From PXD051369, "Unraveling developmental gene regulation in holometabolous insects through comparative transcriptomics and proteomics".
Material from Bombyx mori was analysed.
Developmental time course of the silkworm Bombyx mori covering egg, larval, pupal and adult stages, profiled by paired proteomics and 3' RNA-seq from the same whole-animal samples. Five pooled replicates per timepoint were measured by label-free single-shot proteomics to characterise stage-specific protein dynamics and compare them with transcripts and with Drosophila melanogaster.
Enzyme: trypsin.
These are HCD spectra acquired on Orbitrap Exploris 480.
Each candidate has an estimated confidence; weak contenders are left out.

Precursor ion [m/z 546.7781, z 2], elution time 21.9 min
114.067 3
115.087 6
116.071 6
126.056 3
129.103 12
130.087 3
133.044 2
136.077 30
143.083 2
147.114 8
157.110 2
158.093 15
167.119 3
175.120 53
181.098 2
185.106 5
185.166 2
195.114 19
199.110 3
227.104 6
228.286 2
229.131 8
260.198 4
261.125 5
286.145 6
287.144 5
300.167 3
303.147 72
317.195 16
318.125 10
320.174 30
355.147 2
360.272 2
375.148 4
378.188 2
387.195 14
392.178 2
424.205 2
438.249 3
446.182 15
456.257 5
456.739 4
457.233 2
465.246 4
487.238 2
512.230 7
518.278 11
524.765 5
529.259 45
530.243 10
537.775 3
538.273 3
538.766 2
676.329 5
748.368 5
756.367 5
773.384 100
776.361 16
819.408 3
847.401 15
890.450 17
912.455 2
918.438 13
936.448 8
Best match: YRPETEAAR
Conf.: near certain
Competing matches: none in contention
Modified residues: none | Monoisotopic mass: 1091.5360 Da | Species: Bombyx mori | Observed mass: 1091.542 Da | Order not shown by the fragments: E4-E6
Peak identities:
115.087: internal AA-28
136.077: Y immonium
143.083: internal AA
157.110: y1-18
158.093: y1-17
175.120: y1
199.110: internal PE-28
227.104: internal PE
229.131: y2-17
300.167: y3-17
303.147: b2-17
317.195: y3
320.174: b2
378.188: y7-18^2
387.195: y7^2
424.205: b7^2
465.246: y8^2
537.775: parent-18^2
538.273: parent-18^2 13C
676.329: y6
748.368: a6
773.384: y7
776.361: b6
819.408: a7
847.401: b7
912.455: y8-17
918.438: b8